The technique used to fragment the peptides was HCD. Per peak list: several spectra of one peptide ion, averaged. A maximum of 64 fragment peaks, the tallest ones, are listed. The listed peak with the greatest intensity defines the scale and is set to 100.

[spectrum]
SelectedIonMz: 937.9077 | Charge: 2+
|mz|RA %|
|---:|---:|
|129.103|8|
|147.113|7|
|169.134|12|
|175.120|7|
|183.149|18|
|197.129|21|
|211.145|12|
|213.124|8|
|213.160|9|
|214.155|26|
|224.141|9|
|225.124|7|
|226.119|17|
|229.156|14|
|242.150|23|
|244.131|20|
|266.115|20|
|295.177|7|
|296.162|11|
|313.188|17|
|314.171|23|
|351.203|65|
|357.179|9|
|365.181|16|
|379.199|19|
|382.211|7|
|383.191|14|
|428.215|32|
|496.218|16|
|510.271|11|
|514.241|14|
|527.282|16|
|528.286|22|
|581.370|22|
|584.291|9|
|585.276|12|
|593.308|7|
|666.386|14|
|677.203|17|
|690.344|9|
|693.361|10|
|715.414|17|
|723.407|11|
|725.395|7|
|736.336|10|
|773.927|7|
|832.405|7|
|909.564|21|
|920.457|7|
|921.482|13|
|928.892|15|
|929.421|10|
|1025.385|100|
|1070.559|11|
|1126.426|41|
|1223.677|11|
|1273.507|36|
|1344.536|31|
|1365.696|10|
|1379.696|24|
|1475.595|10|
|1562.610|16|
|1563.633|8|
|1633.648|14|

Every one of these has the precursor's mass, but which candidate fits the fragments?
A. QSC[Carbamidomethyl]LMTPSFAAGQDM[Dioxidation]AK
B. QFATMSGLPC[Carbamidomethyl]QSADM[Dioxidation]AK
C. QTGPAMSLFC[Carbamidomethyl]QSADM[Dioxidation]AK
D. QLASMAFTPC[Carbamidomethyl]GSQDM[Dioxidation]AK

D, peptide QLASMAFTPC[Carbamidomethyl]GSQDM[Dioxidation]AK.

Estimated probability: 0.99
Annotation:
129.10 → y1-H2O
147.11 → y1
214.16 → a2
224.14 → b2-H2O
225.12 → b2-NH3
242.15 → b2
295.18 → b3-H2O
296.16 → b3-NH3
313.19 → b3
382.21 → b4-H2O
383.19 → b4-NH3
496.22 → y4
514.24 → b5-NH3
584.29 → b6-H2O
585.28 → b6-NH3
832.41 → b8-H2O
928.89 → prec-H2O^2
929.42 → prec-NH3^2
1025.39 → y9
1126.43 → y10
1273.51 → y11
1344.54 → y12
1475.60 → y13
1562.61 → y14
1563.63 → y14 iso1
1633.65 → y15